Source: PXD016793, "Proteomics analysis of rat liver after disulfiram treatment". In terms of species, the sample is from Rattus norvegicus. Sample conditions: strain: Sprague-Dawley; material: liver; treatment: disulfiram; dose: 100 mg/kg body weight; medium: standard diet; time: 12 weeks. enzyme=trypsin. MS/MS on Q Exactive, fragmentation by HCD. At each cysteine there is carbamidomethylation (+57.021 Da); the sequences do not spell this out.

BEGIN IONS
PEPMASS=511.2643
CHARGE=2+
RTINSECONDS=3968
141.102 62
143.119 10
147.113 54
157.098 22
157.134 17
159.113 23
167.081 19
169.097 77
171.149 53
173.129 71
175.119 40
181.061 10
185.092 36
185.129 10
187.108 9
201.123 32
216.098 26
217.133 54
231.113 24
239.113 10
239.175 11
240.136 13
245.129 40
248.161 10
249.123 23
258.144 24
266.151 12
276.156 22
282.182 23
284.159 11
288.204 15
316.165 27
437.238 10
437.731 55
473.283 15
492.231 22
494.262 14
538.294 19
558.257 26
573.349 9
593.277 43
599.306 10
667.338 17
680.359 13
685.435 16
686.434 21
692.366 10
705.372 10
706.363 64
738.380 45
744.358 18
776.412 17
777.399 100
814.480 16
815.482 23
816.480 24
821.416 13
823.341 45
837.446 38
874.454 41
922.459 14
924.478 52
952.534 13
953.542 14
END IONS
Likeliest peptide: FPALTSEQ[+0.9840]K
Estimated probability: 99%
Modified residues: deamidation on Q8
Elemental formula: C46H72N10O16
Calculated monoisotopic mass: 1020.5128 Da
Precursor error: +1.2 ppm
Matched intensity: 33%
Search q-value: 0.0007
Protein: Fructose-bisphosphate aldolase B (Aldob, P00884)
Organism: Rattus norvegicus
Stretches of unproven order: S6-E7
Peaks accounted for: 147.113 [y1]; 276.156 [y2]; 492.231 [y4]; 593.277 [y5]; 706.363 [y6]; 777.399 [y7]; 874.454 [y8]; 437.731 [y8++]; 245.129 [b2]; 316.165 [b3]; 258.144 [y2-H2O]; 217.133 [a2]; 282.182 [internal-PAL]; 599.306 [internal-PALTSE]